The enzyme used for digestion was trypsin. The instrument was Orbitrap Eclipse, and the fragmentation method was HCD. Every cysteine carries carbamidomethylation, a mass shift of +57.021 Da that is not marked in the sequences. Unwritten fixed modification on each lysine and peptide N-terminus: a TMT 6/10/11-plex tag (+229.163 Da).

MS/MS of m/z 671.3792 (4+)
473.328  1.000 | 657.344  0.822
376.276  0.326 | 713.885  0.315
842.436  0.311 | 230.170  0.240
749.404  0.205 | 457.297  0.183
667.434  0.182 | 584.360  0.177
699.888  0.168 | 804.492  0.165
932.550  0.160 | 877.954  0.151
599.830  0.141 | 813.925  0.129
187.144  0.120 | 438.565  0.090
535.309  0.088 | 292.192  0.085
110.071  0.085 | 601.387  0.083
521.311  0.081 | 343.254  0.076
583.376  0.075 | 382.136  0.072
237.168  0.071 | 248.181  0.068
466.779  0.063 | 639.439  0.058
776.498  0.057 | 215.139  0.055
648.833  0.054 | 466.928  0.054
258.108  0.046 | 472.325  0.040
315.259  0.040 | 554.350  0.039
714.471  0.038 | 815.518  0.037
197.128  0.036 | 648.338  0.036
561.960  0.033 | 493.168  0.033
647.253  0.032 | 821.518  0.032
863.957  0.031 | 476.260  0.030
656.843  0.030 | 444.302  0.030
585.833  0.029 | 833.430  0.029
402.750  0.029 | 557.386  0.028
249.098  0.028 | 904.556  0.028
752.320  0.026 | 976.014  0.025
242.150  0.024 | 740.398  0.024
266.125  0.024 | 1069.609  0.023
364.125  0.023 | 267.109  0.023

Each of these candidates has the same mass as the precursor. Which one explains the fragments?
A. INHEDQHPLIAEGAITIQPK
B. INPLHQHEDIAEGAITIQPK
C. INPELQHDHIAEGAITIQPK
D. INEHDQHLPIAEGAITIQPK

Option B. Match counts for b and y ions: 17 for A, 26 for B, 18 for C and 17 for D.

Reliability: very strong, 99%
What each peak is:
immonium H 110.071
IT-CO internal 187.144
IT-H2O internal 197.128
IT internal 215.139
tag ion 230.170
y2^2 237.168
IQ internal 242.150
HE-H2O internal 249.098
AEG internal 258.108
HQ internal 266.125
HE internal 267.109
a1 315.259
b1 343.254
HED-H2O internal 364.125
y1 376.276
HED internal 382.136
b5^2 402.750
b9^3 438.565
b2 457.297
b6^2 466.779
y2 473.328
b10^3 476.260
b7^2 535.309
b3 554.350
b13^3 561.960
y3-H2O 583.376
y3-NH3 584.360
b8^2 599.830
y3 601.387
a4 639.439
b9-H2O^2 648.338
b9-NH3^2 648.833
b9^2 657.344
b4 667.434
b10^2 713.885
y4 714.471
b11-H2O^2 740.398
b11^2 749.404
a5 776.498
b5 804.492
b12^2 813.925
y5 815.518
b13-H2O^2 833.430
b13^2 842.436
b14^2 877.954
a6 904.556
b6 932.550
b16-H2O^2 976.014
b7 1069.609